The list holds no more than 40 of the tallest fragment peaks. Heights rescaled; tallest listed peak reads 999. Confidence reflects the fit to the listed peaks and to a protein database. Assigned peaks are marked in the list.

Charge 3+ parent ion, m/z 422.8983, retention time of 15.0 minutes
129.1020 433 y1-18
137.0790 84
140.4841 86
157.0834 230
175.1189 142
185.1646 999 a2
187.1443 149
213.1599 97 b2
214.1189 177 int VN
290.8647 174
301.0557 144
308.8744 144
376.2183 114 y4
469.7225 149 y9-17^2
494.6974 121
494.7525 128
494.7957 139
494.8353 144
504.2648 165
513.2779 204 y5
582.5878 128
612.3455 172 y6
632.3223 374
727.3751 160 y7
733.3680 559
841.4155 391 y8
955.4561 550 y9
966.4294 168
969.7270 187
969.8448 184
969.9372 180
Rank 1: VIVNNDVHTGAK, probability 99%
Backbone bonds with an ion: 7 of 11; Protein's organism: Spironucleus salmonicida; Measured neutral mass: 1265.673 Da

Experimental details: Origin (species): Spironucleus salmonicida. Sample details: extract: native anti-HA co-immunoprecipitation eluate. Peptides were produced with trypsin as the protease. Recorded on Orbitrap Fusion Lumos.